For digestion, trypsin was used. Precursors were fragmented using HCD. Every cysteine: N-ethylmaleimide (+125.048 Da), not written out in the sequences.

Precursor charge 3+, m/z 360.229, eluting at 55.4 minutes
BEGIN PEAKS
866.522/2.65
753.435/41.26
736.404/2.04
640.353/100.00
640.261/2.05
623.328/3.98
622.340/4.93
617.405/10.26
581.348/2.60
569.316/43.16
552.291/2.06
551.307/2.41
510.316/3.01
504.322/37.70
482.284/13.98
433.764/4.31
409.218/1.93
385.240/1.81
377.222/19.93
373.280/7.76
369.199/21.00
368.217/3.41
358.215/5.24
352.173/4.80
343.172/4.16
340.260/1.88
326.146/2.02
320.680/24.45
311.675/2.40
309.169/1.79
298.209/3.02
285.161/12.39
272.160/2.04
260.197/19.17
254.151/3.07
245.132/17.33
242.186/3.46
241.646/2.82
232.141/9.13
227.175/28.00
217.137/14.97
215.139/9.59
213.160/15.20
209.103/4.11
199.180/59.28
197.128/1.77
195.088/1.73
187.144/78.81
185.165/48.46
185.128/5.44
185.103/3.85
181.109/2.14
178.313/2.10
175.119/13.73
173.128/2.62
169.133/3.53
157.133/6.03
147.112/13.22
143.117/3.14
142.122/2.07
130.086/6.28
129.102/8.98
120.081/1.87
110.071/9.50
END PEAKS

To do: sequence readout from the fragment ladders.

The neutral mass of the precursor (m/z 360.229, 3+) is 1077.665 Da.

Reading the y ions from the C-terminus, with water plus a proton (19.018) as the start:
y1 175.119: +156.101 = R
y2 232.141: +57.022 = G
y3 369.199: +137.058 = H
y4 482.284: +113.085 = L/I
y5 569.316: +87.032 = S
y6 640.353: +71.037 = A
y7 753.435: +113.082 = L/I
y8 866.522: +113.087 = L/I
The whole peptide (MH+) lies 212.15 above the last y ion, matching a gap, perhaps L/I + V

Reading, N- to C-terminus: [212.15]LLASLHGR (unresolved stretches are given as masses). Leu and Ile weigh the same, so both are written L.

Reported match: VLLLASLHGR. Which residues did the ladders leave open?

The gap of 212.15 is VL, calculated 212.152.
Its calculated mass is 1077.666 Da, and the precursor gives 1077.665.

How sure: 0.99
Peak labels: y1 175.119, y2 232.141, y3 369.199, y3++ 185.103, y4 482.284, y4++ 241.646, y5 569.316, y5++ 285.161, y6 640.353, y6++ 320.680, y7 753.435, y7++ 377.222, y8 866.522, y8++ 433.764, b2 213.160, y3-NH3 352.173, y5-H2O 551.307, y5-NH3 552.291, y6-H2O 622.340, y6-NH3 623.328, y6-H2O++ 311.675, y7-NH3 736.404, y7-H2O++ 368.217, a2 185.165, internal LA-CO 157.133, internal LA 185.128, internal HG 195.088, internal LL-CO 199.180, internal LL 227.175, internal LAS-H2O 254.151, internal LAS 272.160, internal LLL 340.260, internal ASLH 409.218, imm. H 110.071